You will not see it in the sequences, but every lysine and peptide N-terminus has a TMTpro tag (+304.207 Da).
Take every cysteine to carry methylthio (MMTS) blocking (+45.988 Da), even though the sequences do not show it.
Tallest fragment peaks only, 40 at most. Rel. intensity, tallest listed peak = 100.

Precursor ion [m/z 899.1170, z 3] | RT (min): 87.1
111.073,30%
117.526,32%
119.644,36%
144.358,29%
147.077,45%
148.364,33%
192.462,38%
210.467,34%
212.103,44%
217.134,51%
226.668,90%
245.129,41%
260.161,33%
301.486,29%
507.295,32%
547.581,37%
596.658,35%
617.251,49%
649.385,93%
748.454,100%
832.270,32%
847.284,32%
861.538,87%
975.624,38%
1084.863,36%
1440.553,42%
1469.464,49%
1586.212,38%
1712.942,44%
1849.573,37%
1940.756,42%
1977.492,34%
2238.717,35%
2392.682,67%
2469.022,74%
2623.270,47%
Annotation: y1 = 147.077, y2 = 260.161, b4 = 649.385, b5 = 748.454, b6 = 861.538
Proposed peptide: GTSVVLICPQDGM(+15.99)EAIPNPFIQ - 0.60

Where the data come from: The sample comes from Homo sapiens. Recorded for this sample: strain: LNCaP; material: nuclear lysate. The enzyme used for digestion was trypsin. MS2 spectra: HCD, acquired on Orbitrap Exploris 480.